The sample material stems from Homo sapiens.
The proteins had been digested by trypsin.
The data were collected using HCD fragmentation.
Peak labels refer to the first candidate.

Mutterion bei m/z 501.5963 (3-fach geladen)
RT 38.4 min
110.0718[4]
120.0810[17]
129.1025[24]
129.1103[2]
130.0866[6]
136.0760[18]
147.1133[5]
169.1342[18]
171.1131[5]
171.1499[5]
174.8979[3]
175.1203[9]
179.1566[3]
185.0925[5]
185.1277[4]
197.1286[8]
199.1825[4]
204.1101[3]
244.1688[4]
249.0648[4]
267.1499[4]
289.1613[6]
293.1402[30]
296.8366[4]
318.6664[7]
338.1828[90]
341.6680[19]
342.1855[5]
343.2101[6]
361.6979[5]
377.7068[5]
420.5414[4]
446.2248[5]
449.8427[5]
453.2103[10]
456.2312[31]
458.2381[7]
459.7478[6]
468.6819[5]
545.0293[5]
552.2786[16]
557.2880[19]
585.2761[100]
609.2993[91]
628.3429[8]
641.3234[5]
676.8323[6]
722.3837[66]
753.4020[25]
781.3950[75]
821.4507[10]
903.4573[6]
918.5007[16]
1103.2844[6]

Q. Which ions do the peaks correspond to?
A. 136.0760 -> imm(Y); 169.1342 -> internal-PV-CO; 171.1131 -> internal-LG; 175.1203 -> y1; 197.1286 -> internal-PV; 293.1402 -> b5²⁺; 338.1828 -> y2; 341.6680 -> b6²⁺; 342.1855 -> b3; 361.6979 -> y6²⁺; 453.2103 -> y3; 456.2312 -> b4; 552.2786 -> y4; 585.2761 -> b5; 609.2993 -> y5; 722.3837 -> y6; 753.4020 -> a7; 781.3950 -> b7; 821.4507 -> y7; 918.5007 -> y8

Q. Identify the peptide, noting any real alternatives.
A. RGQNEPVLGVDYR, probability 99%